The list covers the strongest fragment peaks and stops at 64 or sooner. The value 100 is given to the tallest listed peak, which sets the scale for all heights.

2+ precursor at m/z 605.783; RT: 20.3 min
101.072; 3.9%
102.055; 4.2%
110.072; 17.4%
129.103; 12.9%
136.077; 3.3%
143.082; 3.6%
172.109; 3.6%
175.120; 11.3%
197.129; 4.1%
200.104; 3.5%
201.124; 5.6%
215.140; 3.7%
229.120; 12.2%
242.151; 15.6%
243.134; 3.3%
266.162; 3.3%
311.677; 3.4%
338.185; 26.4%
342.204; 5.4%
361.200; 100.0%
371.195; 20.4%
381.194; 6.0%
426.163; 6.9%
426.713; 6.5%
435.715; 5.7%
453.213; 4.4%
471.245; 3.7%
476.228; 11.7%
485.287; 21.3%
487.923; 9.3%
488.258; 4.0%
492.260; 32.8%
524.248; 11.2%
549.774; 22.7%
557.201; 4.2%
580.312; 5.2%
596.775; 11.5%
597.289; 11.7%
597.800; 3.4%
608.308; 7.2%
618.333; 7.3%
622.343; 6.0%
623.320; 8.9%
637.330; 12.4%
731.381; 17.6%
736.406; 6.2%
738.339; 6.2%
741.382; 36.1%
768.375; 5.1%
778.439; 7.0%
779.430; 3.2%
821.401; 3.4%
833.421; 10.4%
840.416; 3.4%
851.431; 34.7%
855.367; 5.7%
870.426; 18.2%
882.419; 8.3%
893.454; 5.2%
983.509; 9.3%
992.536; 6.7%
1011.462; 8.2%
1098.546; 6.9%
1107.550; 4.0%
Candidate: QAENMLADYR (secure, 99%)
PTMs: none
Theoretical neutral mass: 1209.5448 Da
Cleavages seen: 8 of 9
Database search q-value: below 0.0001
Neutral mass: 1209.551 Da
Order taken from the database: Q1-A2
Assignments: 101.072 is a1+, 102.055 is immonium E, 136.077 is immonium Y, 172.109 is a2+, 175.120 is y1+, 200.104 is b2+, 338.185 is y2+, 426.163 is b4-NH3+, 453.213 is y3+, 524.248 is y4+, 557.201 is b5-NH3+, 596.775 is parent-H2O++, 637.330 is y5+, 768.375 is y6+, 855.367 is b8-H2O+, 882.419 is y7+, 1011.462 is y8+

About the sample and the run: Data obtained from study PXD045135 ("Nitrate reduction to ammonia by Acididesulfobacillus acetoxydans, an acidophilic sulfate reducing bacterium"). Species: Acididesulfobacillus acetoxydans. Recorded for this sample: strain: DSM 29876; material: cells; medium: anoxic basal medium with glycerol and yeast extract; time: mid-exponential phase; treatment: sulfate as electron acceptor (20 mM sulfate). Digested with trypsin. Acquisition: HCD on Orbitrap Exploris 480.